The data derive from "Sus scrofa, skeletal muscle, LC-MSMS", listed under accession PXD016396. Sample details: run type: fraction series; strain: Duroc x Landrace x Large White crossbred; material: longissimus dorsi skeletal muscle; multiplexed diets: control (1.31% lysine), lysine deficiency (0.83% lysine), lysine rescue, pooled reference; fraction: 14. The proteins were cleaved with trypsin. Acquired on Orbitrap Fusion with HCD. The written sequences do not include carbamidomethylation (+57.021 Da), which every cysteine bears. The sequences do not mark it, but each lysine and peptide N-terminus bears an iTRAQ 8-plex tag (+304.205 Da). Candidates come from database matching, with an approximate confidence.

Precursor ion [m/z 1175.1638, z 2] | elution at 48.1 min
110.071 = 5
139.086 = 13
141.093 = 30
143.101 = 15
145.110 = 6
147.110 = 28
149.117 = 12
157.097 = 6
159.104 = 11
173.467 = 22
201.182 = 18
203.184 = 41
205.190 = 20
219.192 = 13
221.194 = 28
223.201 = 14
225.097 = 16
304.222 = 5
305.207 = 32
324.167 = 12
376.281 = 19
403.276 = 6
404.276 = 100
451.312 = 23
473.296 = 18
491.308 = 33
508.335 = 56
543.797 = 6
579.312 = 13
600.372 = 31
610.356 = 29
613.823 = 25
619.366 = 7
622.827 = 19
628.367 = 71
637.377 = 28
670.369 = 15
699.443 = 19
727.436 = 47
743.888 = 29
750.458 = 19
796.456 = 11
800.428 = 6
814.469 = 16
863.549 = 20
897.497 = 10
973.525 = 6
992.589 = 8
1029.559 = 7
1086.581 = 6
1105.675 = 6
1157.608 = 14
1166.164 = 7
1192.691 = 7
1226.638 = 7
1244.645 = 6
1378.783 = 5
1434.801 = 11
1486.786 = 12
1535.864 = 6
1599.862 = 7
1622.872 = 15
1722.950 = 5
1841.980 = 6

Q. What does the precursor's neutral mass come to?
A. The m/z less the proton mass (1.00728), all multiplied by 2, is 2348.313 Da.

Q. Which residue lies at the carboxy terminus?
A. Lysine, K.

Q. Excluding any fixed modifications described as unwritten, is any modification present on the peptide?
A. No modifications to list.

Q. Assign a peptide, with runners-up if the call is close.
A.
1. VSHVSTGGGASLELLEGK, probability 0.99

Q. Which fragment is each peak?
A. 451.312 -> y1 +K; 508.335 -> y2 +G; 637.377 -> y3 +E; 750.458 -> y4 +L; 863.549 -> y5 +L; 992.589 -> y6 +E; 1105.675 -> y7 +L; 1192.691 -> y8 +S; 1434.801 -> y12; 1535.864 -> y13 +T; 1622.872 -> y14 +S; 973.525 -> y17++ +SHV; 404.276 -> b1 +V; 491.308 -> b2 +S; 628.367 -> b3 +H; 727.436 -> b4 +V; 814.469 -> b5 +S; 1029.559 -> b8 +TGG; 1086.581 -> b9 +G; 543.797 -> b9++; 1157.608 -> b10 +A; 579.312 -> b10++; 1244.645 -> b11 +S; 622.827 -> b11++; 1486.786 -> b13 +LE; 743.888 -> b13++; 1599.862 -> b14 +L; 800.428 -> b14++; 1841.980 -> b16 +LE; 619.366 -> y3-H2O; 473.296 -> b2-H2O; 610.356 -> b3-H2O; 796.456 -> b5-H2O; 897.497 -> b6-H2O; 1226.638 -> b11-H2O; 613.823 -> b11-H2O++; 670.369 -> b12-H2O++; 376.281 -> a1; 600.372 -> a3; 699.443 -> a4; 1166.164 -> parent-H2O++; 225.097 -> int SH; 324.167 -> int SHV; 110.071 -> immonium H

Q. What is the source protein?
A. Phosphoglycerate kinase 1 (PGK1, Q7SIB7), residues 389 to 406 (shared; other genes: 5).

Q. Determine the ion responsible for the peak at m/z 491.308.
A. Peak at m/z 491.308, assigned b2: the first 2 residues (VS), charge 1+.

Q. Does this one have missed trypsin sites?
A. None present.

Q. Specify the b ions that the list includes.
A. b1, b2, b3, b4, b5, b8, b9, b10, b11, b13, b14 and b16.